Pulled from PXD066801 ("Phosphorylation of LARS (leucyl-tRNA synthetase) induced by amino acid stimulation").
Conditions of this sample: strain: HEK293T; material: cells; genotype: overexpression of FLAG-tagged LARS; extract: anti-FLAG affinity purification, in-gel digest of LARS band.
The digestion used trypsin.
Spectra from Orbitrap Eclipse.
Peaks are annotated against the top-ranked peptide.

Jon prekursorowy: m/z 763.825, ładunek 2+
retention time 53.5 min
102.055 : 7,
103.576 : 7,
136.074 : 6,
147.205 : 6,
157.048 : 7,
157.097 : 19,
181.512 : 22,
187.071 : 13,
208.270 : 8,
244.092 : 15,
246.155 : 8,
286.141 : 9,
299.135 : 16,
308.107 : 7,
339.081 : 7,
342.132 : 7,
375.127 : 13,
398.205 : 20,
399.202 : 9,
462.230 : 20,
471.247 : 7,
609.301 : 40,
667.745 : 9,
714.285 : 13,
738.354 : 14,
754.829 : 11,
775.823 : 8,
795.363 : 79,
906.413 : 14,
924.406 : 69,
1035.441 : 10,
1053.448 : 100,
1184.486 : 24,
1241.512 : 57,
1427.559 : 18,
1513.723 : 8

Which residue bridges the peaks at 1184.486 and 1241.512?
Observed 57.026, residue mass 57.021, matched to glycine (G).

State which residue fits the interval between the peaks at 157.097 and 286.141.
The step is 129.044; glutamate (E) has residue mass 129.043 and matches it.

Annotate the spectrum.
102.055 imm(E), 157.097 b2, 187.071 int GE, 244.092 int GEG, 246.155 y2, 286.141 b3, 462.230 y4, 609.301 y5, 714.285 y13^2+, 754.829 precursor-H2O^2+, 795.363 y7, 924.406 y8, 1035.441 y9-H2O, 1053.448 y9, 1184.486 y10, 1241.512 y11, 1427.559 y13

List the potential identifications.
VGEGMEEGEFSEAR, probability 99%

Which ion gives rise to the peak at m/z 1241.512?
Peak at m/z 1241.512, assigned y11: the last 11 residues (GMEEGEFSEAR), charge 1+.

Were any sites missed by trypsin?
None.